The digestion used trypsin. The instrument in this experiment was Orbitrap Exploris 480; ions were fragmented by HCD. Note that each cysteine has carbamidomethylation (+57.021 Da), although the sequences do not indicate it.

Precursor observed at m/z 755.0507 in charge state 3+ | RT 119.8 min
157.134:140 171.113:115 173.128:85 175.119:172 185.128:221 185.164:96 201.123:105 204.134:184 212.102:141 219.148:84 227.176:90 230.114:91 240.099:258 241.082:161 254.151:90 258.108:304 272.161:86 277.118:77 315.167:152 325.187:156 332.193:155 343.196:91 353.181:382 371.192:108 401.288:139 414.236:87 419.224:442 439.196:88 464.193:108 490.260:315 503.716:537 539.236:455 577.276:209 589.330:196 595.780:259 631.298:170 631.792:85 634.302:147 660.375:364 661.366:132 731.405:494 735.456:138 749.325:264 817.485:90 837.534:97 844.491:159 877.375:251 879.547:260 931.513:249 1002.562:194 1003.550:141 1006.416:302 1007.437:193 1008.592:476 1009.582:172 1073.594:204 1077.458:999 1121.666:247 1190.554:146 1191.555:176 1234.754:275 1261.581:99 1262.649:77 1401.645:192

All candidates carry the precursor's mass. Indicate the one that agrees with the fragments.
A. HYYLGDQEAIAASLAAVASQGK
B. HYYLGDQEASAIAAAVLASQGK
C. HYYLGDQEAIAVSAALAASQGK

A fits best.

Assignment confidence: 0.99
Fragment matches: b9 = 1077.458, b8^2+ = 503.716, y8 = 731.405, b9^2+ = 539.236, y4 = 419.224, y7 = 660.375, y5 = 490.260, int(QE) = 258.108, b8 = 1006.416, b6 = 749.325, b10^2+ = 595.780, int(QE-H2O) = 240.099, b7 = 877.375, y10 = 931.513, int(AI) = 185.128, b4 = 577.276, y12 = 1073.594, y6 = 589.330, y11 = 1002.562, b13-H2O = 1401.645, y2 = 204.134, b10 13C = 1191.555, b11^2+ = 631.298, y9 = 844.491, y3 = 332.193, y3-NH3 = 315.167, b5 = 634.302, b10 = 1190.554, int(AAS-H2O) = 212.102, int(AI-CO) = 157.134, int(LG) = 171.113, b3 = 464.193, int(SL) = 201.123, b11 = 1261.581, int(IAAS) = 343.196, int(AAS) = 230.114, int(ASL-H2O) = 254.151, b7^2+ = 439.196, y9-NH3^2+ = 414.236, int(ASL) = 272.161, int(SL-CO) = 173.128